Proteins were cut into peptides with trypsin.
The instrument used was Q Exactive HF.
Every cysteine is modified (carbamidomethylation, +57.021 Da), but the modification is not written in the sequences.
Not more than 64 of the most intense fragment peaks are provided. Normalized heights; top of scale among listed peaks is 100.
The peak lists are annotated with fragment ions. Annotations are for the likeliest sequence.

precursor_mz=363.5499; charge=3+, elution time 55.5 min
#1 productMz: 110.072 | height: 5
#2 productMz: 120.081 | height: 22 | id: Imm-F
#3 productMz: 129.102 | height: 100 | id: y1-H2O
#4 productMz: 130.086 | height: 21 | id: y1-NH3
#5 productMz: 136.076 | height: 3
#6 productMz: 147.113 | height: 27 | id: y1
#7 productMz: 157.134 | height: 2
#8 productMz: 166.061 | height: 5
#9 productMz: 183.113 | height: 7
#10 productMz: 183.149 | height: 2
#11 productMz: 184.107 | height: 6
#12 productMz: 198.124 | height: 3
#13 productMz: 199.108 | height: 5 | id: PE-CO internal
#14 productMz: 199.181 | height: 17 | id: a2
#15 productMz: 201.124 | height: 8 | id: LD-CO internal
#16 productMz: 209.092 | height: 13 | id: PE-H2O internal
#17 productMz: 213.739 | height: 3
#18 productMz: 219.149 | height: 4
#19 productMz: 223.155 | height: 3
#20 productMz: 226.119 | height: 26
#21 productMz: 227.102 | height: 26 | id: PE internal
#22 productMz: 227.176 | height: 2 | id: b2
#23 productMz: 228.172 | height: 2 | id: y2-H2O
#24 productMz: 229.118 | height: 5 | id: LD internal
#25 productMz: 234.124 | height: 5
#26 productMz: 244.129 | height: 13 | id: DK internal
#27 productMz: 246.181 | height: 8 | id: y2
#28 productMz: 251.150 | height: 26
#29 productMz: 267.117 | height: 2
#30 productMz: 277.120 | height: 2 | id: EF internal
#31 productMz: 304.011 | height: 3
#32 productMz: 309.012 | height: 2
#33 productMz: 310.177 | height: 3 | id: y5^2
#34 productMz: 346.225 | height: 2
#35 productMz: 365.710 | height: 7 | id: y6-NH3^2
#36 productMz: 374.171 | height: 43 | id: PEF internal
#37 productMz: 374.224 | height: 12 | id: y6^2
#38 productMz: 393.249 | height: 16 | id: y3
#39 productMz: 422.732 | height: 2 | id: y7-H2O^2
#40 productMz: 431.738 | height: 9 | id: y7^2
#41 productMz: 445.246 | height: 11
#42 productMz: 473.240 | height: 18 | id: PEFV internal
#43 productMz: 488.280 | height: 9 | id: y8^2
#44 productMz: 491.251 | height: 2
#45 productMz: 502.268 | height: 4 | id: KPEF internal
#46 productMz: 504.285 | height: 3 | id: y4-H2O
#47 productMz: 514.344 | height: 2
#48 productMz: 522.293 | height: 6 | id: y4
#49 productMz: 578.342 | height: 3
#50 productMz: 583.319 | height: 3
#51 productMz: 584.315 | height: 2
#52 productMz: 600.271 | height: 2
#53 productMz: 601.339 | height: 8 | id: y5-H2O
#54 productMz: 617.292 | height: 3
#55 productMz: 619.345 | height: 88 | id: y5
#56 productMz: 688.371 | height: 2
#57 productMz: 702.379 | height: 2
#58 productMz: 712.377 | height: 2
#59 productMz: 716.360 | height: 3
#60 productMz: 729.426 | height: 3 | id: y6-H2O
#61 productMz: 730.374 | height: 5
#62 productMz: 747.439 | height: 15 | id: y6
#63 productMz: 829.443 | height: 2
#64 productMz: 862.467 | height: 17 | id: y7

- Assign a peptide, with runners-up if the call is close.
  ILDKPEFVK (prob. 99%)

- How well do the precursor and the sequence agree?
  Computed m/z 363.5499, giving +0.1 ppm error.

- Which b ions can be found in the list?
  b2.

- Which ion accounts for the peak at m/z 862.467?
  m/z 862.467 is labelled y7, which refers to the last 7 residues (DKPEFVK), charge 1+.

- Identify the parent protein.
  ATP-dependent RNA helicase (deaD, A0AAI8QGY4), residues 211 to 219.